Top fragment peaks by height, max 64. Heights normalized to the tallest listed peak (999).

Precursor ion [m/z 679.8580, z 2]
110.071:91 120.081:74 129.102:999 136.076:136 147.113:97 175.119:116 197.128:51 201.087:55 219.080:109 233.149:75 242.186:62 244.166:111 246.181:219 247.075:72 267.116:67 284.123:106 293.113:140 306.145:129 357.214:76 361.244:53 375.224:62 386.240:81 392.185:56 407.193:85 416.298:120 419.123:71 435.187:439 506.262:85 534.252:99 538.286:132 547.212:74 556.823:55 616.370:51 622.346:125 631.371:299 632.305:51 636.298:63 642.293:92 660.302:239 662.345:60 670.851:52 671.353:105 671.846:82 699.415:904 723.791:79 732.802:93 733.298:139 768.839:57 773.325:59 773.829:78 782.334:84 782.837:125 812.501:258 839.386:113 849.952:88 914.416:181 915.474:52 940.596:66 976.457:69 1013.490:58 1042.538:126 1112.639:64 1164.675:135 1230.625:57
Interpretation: DMGDKLPADLKR
Estimated confidence: 50%
Alternative assignments: DMGDKIPADLKR, 50%
Precursor neutral mass: 1357.701 Da
Fragment annotation, assuming the first:
175.119 → y1
219.080 → a2
247.075 → b2
284.123 → internal PAD
357.214 → internal DKL
416.298 → y3
419.123 → b4
547.212 → b5
556.823 → y10²⁺
622.346 → y11²⁺
632.305 → a6
642.293 → b6-H2O
660.302 → b6
670.851 → prec-H2O²⁺
699.415 → y6
812.501 → y7
940.596 → y8
1112.639 → y10

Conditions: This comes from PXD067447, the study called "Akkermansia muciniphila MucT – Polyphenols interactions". Species of origin: Akkermansia muciniphila ATCC BAA-835. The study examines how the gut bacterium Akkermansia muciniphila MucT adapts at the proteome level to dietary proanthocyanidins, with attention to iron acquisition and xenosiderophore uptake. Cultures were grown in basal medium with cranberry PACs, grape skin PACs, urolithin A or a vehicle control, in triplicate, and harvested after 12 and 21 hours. The protease used was trypsin. Fragmentation: HCD; instrument: Orbitrap Exploris 480.